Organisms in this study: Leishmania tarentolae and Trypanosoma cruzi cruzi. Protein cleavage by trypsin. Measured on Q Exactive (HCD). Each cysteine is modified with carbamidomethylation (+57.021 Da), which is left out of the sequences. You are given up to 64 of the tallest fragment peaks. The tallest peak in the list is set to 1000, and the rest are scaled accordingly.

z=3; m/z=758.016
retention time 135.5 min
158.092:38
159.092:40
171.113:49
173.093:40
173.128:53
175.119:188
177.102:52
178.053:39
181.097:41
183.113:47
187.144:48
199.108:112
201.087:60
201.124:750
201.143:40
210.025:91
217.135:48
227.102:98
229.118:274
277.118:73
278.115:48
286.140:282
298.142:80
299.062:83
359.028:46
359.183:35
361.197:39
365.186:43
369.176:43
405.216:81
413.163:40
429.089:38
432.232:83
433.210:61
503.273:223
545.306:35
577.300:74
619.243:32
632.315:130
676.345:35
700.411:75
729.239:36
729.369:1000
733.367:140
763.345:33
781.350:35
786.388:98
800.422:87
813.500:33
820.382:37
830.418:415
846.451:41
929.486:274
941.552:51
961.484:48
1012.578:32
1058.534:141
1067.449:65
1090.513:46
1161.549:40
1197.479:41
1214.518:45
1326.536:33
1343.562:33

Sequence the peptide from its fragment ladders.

Taking the precursor at m/z 758.016 with its charge of 3+, we get a neutral mass of 2271.026 Da.

y series, C-terminal end first, starting from the mass of water plus a proton (19.018):
y1 175.119: +156.101 = R
y2 361.197: +186.078 = W
y3 432.232: +71.035 = A
y4 503.273: +71.041 = A
y5 632.315: +129.042 = E
y6 729.369: +97.054 = P
y7 830.418: +101.049 = T
y8 929.486: +99.068 = V
y9 1058.534: +129.048 = E
Whole peptide (MH+) minus the last y ion: 1213.50 = a gap, left open

b ladder as read from the N-terminus, with a proton (1.007) as the base:
b2 229.118: +228.111 = a mass that would fit D + L/I, or E + V, or M + P
b3 286.140: +57.022 = G
b4 433.210: +147.070 = F
b(n) 781.350: +348.140 = a gap, left open
b(n) 1067.449: +286.099 = a gap, left open
b(n) 1214.518: +147.069 = F
b(n) 1343.562: +129.044 = E

Together the steps give [228.111 Da]GF[348.140 Da][286.099 Da]FEVTPEAAWR, with each open stretch written as its mass.

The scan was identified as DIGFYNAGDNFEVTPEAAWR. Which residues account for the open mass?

DI accounts for the 228.111 gap (calc. 228.111).
YNA accounts for the 348.140 gap (calc. 348.143).
GDN accounts for the 286.099 gap (calc. 286.091).
Calculated mass 2271.023 Da; observed 2271.026 Da.

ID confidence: 99%
Ion assignments:
158.092 y1-NH3
159.092 imm W
171.113 int IG
173.093 int EA-CO
175.119 y1
181.097 int TP-H2O
199.108 int TP
201.087 int EA
201.124 a2
227.102 int PE
229.118 b2
277.118 int FE
278.115 int YN
286.140 b3
298.142 int PEA
361.197 y2
365.186 y6²⁺
369.176 int PEAA
405.216 a4
432.232 y3
433.210 b4
503.273 y4
632.315 y5
729.369 y6
763.345 b7-H2O
781.350 b7
830.418 y7
929.486 y8
1058.534 y9
1067.449 b10
1197.479 b11-NH3
1214.518 b11
1326.536 b12-NH3
1343.562 b12